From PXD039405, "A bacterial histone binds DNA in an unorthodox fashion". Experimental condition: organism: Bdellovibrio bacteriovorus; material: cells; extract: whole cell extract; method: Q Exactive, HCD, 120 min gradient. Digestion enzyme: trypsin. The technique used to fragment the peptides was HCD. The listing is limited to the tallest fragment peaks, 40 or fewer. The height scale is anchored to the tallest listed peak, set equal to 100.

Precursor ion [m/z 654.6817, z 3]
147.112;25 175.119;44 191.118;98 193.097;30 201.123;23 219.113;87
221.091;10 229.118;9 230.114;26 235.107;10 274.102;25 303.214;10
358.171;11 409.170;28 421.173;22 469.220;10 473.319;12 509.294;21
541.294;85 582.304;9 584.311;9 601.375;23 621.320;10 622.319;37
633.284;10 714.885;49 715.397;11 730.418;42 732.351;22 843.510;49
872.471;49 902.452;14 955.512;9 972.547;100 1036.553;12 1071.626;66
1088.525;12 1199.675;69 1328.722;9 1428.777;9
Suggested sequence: FASDITQQVELEQAVKR
Confidence: 0.99
Chemical formula: C85H140N24O29; Intensity explained: 69%; Bonds covered: 12 of 16; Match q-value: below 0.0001; Precursor neutral mass: 1961.023 Da; Order not fixed by the main ion series: F1-A2, S3-D4, T6-Q7, A14-V15
Labelled peaks: {"175.12": "y1+", "191.12": "a2+", "201.12": "internal DI-CO", "219.11": "b2+", "229.12": "internal DI", "230.11": "internal TQ", "274.10": "internal ASD", "303.21": "y2+", "358.17": "internal TQQ", "421.17": "b4+", "473.32": "y4+", "601.38": "y5+", "714.89": "y12++", "730.42": "y6+", "843.51": "y7+", "872.47": "y15++", "955.51": "y8-NH3+", "972.55": "y8+", "1071.63": "y9+", "1199.68": "y10+", "1428.78": "y12+"}